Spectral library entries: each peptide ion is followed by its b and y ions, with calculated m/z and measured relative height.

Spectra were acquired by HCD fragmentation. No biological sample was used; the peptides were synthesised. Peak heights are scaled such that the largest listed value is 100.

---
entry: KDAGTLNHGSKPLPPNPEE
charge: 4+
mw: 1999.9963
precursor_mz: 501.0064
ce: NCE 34
data:
  - mz: 148.060
    intensity: 100
    annotation: "y1"
  - mz: 244.129
    intensity: 5
    annotation: "b2"
  - mz: 277.103
    intensity: 3
    annotation: "y2"
  - mz: 315.166
    intensity: 6
    annotation: "b3"
  - mz: 374.156
    intensity: 8
    annotation: "y3"
  - mz: 402.879
    intensity: 1
    annotation: "b12 3+"
  - mz: 419.214
    intensity: 5
    annotation: "b8 2+"
  - mz: 434.554
    intensity: 8
    annotation: "y12 3+"
  - mz: 440.574
    intensity: 2
    annotation: "b13 3+"
  - mz: 447.725
    intensity: 3
    annotation: "b9 2+"
  - mz: 472.925
    intensity: 13
    annotation: "b14 3+"
  - mz: 505.276
    intensity: 17
    annotation: "b15 3+"
  - mz: 543.290
    intensity: 50
    annotation: "b16 3+"
  - mz: 554.288
    intensity: 2
    annotation: "y10 2+"
  - mz: 555.289
    intensity: 3
    annotation: "b11 2+"
  - mz: 575.641
    intensity: 2
    annotation: "b17 3+"
  - mz: 586.320
    intensity: 3
    annotation: "b6"
  - mz: 603.815
    intensity: 5
    annotation: "b12 2+"
  - mz: 660.357
    intensity: 10
    annotation: "b13 2+"
  - mz: 700.362
    intensity: 4
    annotation: "b7"
  - mz: 708.883
    intensity: 3
    annotation: "b14 2+"
  - mz: 814.431
    intensity: 6
    annotation: "b16 2+"

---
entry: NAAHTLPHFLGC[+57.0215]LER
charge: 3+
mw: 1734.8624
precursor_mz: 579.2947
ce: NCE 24
data:
  - mz: 175.119
    intensity: 11
    annotation: "y1"
  - mz: 186.087
    intensity: 32
    annotation: "b2"
  - mz: 257.124
    intensity: 19
    annotation: "b3"
  - mz: 304.162
    intensity: 2
    annotation: "y2"
  - mz: 304.661
    intensity: 1
    annotation: "b6 2+"
  - mz: 353.188
    intensity: 4
    annotation: "b7 2+"
  - mz: 394.183
    intensity: 16
    annotation: "b4"
  - mz: 417.246
    intensity: 1
    annotation: "y3"
  - mz: 421.717
    intensity: 100
    annotation: "b8 2+"
  - mz: 447.729
    intensity: 9
    annotation: "y7 2+"
  - mz: 495.251
    intensity: 72
    annotation: "b9 2+"
  - mz: 516.258
    intensity: 10
    annotation: "y8 2+"
  - mz: 551.793
    intensity: 43
    annotation: "b10 2+"
  - mz: 564.785
    intensity: 41
    annotation: "y9 2+"
  - mz: 577.276
    intensity: 11
    annotation: "y4"
  - mz: 580.304
    intensity: 8
    annotation: "b11 2+"
  - mz: 608.315
    intensity: 17
    annotation: "b6"
  - mz: 621.327
    intensity: 10
    annotation: "y10 2+"
  - mz: 634.298
    intensity: 73
    annotation: "y5"
  - mz: 660.319
    intensity: 3
    annotation: "b12 2+"
  - mz: 671.850
    intensity: 46
    annotation: "y11 2+"
  - mz: 705.368
    intensity: 11
    annotation: "b7"
  - mz: 716.861
    intensity: 2
    annotation: "b13 2+"
  - mz: 740.380
    intensity: 99
    annotation: "y12 2+"
  - mz: 747.382
    intensity: 80
    annotation: "y6"
  - mz: 775.898
    intensity: 57
    annotation: "y13 2+"
  - mz: 781.383
    intensity: 10
    annotation: "b14 2+"
  - mz: 811.417
    intensity: 2
    annotation: "y14 2+"
  - mz: 842.427
    intensity: 14
    annotation: "b8"
  - mz: 894.450
    intensity: 61
    annotation: "y7"
  - mz: 1031.509
    intensity: 4
    annotation: "y8"
  - mz: 1128.562
    intensity: 13
    annotation: "y9"
  - mz: 1241.646
    intensity: 3
    annotation: "y10"
  - mz: 1342.694
    intensity: 2
    annotation: "y11"

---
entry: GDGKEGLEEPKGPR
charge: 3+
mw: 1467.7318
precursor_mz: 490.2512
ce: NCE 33
data:
  - mz: 173.056
    intensity: 17
    annotation: "b2"
  - mz: 175.119
    intensity: 18
    annotation: "y1"
  - mz: 272.172
    intensity: 5
    annotation: "y2"
  - mz: 277.674
    intensity: 100
    annotation: "y5 2+"
  - mz: 329.193
    intensity: 45
    annotation: "y3"
  - mz: 342.195
    intensity: 5
    annotation: "y6 2+"
  - mz: 406.717
    intensity: 8
    annotation: "y7 2+"
  - mz: 457.288
    intensity: 27
    annotation: "y4"
  - mz: 463.259
    intensity: 7
    annotation: "y8 2+"
  - mz: 487.215
    intensity: 8
    annotation: "b5"
  - mz: 491.769
    intensity: 51
    annotation: "y9 2+"
  - mz: 544.236
    intensity: 4
    annotation: "b6"
  - mz: 554.341
    intensity: 79
    annotation: "y5"
  - mz: 556.291
    intensity: 71
    annotation: "y10 2+"
  - mz: 620.338
    intensity: 12
    annotation: "y11 2+"
  - mz: 648.849
    intensity: 19
    annotation: "y12 2+"
  - mz: 657.320
    intensity: 10
    annotation: "b7"
  - mz: 683.383
    intensity: 17
    annotation: "y6"
  - mz: 706.362
    intensity: 4
    annotation: "y13 2+"
  - mz: 786.363
    intensity: 16
    annotation: "b8"
  - mz: 812.426
    intensity: 14
    annotation: "y7"
  - mz: 915.405
    intensity: 8
    annotation: "b9"

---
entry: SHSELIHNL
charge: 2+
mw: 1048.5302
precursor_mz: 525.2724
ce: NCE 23
data:
  - mz: 132.102
    intensity: 1
    annotation: "y1"
  - mz: 225.098
    intensity: 100
    annotation: "b2"
  - mz: 246.145
    intensity: 24
    annotation: "y2"
  - mz: 312.130
    intensity: 11
    annotation: "b3"
  - mz: 383.204
    intensity: 30
    annotation: "y3"
  - mz: 402.704
    intensity: 29
    annotation: "b7 2+"
  - mz: 441.173
    intensity: 6
    annotation: "b4"
  - mz: 459.725
    intensity: 74
    annotation: "b8 2+"
  - mz: 481.756
    intensity: 21
    annotation: "y8 2+"
  - mz: 496.288
    intensity: 8
    annotation: "y4"
  - mz: 554.257
    intensity: 13
    annotation: "b5"
  - mz: 609.372
    intensity: 7
    annotation: "y5"
  - mz: 667.341
    intensity: 27
    annotation: "b6"
  - mz: 738.414
    intensity: 14
    annotation: "y6"
  - mz: 804.400
    intensity: 24
    annotation: "b7"
  - mz: 825.446
    intensity: 95
    annotation: "y7"

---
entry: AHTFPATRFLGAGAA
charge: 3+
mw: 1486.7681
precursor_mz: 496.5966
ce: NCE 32
data:
  - mz: 161.092
    intensity: 26
    annotation: "y2"
  - mz: 209.103
    intensity: 100
    annotation: "b2"
  - mz: 218.114
    intensity: 6
    annotation: "y3"
  - mz: 310.151
    intensity: 38
    annotation: "b3"
  - mz: 457.219
    intensity: 10
    annotation: "b4"
  - mz: 515.267
    intensity: 11
    annotation: "b9 2+"
  - mz: 571.809
    intensity: 5
    annotation: "b10 2+"
  - mz: 600.320
    intensity: 46
    annotation: "b11 2+"
  - mz: 635.838
    intensity: 20
    annotation: "b12 2+"
  - mz: 664.349
    intensity: 46
    annotation: "b13 2+"
  - mz: 699.867
    intensity: 8
    annotation: "b14 2+"

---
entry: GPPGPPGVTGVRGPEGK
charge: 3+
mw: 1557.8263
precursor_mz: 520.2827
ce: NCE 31
data:
  - mz: 147.113
    intensity: 6
    annotation: "y1"
  - mz: 155.081
    intensity: 36
    annotation: "b2"
  - mz: 204.134
    intensity: 4
    annotation: "y2"
  - mz: 252.134
    intensity: 5
    annotation: "b3"
  - mz: 309.156
    intensity: 5
    annotation: "b4"
  - mz: 406.208
    intensity: 1
    annotation: "b5"
  - mz: 487.251
    intensity: 1
    annotation: "y5"
  - mz: 560.283
    intensity: 1
    annotation: "b7"
  - mz: 577.320
    intensity: 6
    annotation: "y12 2+"
  - mz: 625.846
    intensity: 46
    annotation: "y13 2+"
  - mz: 654.357
    intensity: 22
    annotation: "y14 2+"
  - mz: 702.883
    intensity: 100
    annotation: "y15 2+"
  - mz: 799.442
    intensity: 2
    annotation: "y8"
  - mz: 900.490
    intensity: 3
    annotation: "y9"
  - mz: 1056.580
    intensity: 2
    annotation: "y11"
  - mz: 1153.632
    intensity: 5
    annotation: "y12"

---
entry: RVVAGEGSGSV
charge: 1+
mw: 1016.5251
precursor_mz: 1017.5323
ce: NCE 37
data:
  - mz: 205.118
    intensity: 22
    annotation: "y2"
  - mz: 256.177
    intensity: 26
    annotation: "b2"
  - mz: 262.140
    intensity: 7
    annotation: "y3"
  - mz: 355.245
    intensity: 26
    annotation: "b3"
  - mz: 406.193
    intensity: 12
    annotation: "y5"
  - mz: 426.282
    intensity: 24
    annotation: "b4"
  - mz: 483.304
    intensity: 18
    annotation: "b5"
  - mz: 592.257
    intensity: 8
    annotation: "y7"
  - mz: 612.346
    intensity: 100
    annotation: "b6"
  - mz: 663.294
    intensity: 12
    annotation: "y8"
  - mz: 669.368
    intensity: 10
    annotation: "b7"
  - mz: 756.400
    intensity: 10
    annotation: "b8"
  - mz: 762.363
    intensity: 5
    annotation: "y9"
  - mz: 813.421
    intensity: 14
    annotation: "b9"
  - mz: 900.453
    intensity: 44
    annotation: "b10"

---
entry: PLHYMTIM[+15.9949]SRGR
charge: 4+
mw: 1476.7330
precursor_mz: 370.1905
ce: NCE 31
data:
  - mz: 130.085
    intensity: 20
    annotation: "y3 3+"
  - mz: 174.605
    intensity: 9
    annotation: "b3 2+"
  - mz: 175.119
    intensity: 44
    annotation: "y1"
  - mz: 194.624
    intensity: 7
    annotation: "y3 2+"
  - mz: 211.144
    intensity: 10
    annotation: "b2"
  - mz: 232.140
    intensity: 11
    annotation: "y2"
  - mz: 238.140
    intensity: 6
    annotation: "y4 2+"
  - mz: 256.137
    intensity: 6
    annotation: "b4 2+"
  - mz: 311.658
    intensity: 11
    annotation: "y5 2+"
  - mz: 348.203
    intensity: 100
    annotation: "b3"
  - mz: 368.200
    intensity: 26
    annotation: "y6 2+"
  - mz: 372.181
    intensity: 3
    annotation: "b6 2+"
  - mz: 418.724
    intensity: 76
    annotation: "y7 2+"
  - mz: 423.206
    intensity: 31
    annotation: "y10 3+"
  - mz: 460.901
    intensity: 5
    annotation: "y11 3+"
  - mz: 484.244
    intensity: 43
    annotation: "y8 2+"
  - mz: 511.266
    intensity: 29
    annotation: "b4"
  - mz: 565.776
    intensity: 35
    annotation: "y9 2+"
  - mz: 743.354
    intensity: 3
    annotation: "b6"

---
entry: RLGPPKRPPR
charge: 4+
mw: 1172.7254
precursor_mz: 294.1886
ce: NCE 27
data:
  - mz: 175.119
    intensity: 7
    annotation: "y1"
  - mz: 270.192
    intensity: 5
    annotation: "b2"
  - mz: 272.172
    intensity: 3
    annotation: "y2"
  - mz: 327.214
    intensity: 80
    annotation: "b3"
  - mz: 369.224
    intensity: 8
    annotation: "y3"
  - mz: 375.740
    intensity: 100
    annotation: "y6 2+"
  - mz: 424.267
    intensity: 7
    annotation: "b4"